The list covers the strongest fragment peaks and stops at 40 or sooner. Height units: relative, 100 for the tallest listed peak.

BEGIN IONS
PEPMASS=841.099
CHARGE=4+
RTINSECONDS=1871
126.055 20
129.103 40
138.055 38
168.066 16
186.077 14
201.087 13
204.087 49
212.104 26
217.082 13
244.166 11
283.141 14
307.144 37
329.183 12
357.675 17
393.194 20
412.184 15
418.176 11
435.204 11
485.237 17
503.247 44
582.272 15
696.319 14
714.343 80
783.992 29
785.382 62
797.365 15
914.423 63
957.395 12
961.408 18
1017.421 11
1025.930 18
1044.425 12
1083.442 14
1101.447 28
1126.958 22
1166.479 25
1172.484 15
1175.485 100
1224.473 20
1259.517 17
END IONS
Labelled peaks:
307.144 → y2 +C(cam)K
435.204 → y3 +Q
582.272 → y4 +F
696.319 → y5 +N
797.365 → y6 +T
957.395 → y7 +C(cam)
1044.425 → y8 +S
1101.447 → y9 +G
1172.484 → y10 +A
1259.517 → y11 +S
1224.473 → y21^2+
329.183 → b3 +KAE
503.247 → b5 +SS
714.343 → b7 +PN
357.675 → b7^2+
785.382 → b8 +A
393.194 → b8^2+
914.423 → b9 +E
129.103 → y1-H2O
418.176 → y3-NH3
1083.442 → y9-H2O
961.408 → y17-H3PO4^2+
1025.930 → y18-H3PO4^2+
1126.958 → y20-H3PO4^2+
1175.485 → y21-H3PO4^2+
485.237 → b5-H2O
201.087 → internal-AE
212.104 → internal-PN
217.082 → internal-ES
283.141 → internal-PNA
412.184 → internal-PNAE
Top hit: KAESSPNAEPSDEGNS(ph)REHSAGSC(cam)TNFQC(cam)K
Confidence: very likely, 85%
Runners-up: KAESSPNAEPSDEGNSREHS(ph)AGSC(cam)TNFQC(cam)K - long shot, 5%
Same sequence; the site is what is uncertain.
PTMs: phosphorylation on S16, carbamidomethylation on C24 and carbamidomethylation on C29
Chemical formula: C129H202N43O57PS2
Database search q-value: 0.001
Protein match: SPARC-like protein 1 (Sparcl1, P70663)
Location: 396-425
Species: Mus musculus
Precursor neutral mass: 3360.367 Da
Residues whose order the peaks leave open: K1-E3, P6-N7, P10-H19, C29-K30

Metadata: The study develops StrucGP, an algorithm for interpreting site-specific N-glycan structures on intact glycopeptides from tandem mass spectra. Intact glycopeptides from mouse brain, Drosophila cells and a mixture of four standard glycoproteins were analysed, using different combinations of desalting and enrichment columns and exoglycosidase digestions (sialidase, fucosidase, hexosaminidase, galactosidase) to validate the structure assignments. The sample: organism: Mus musculus; material: brain; treatment: untreated; extract: MAX glycopeptide enrichment. Protease for the digest: trypsin. Fragmentation was carried out by HCD, with Orbitrap Fusion Lumos as the instrument.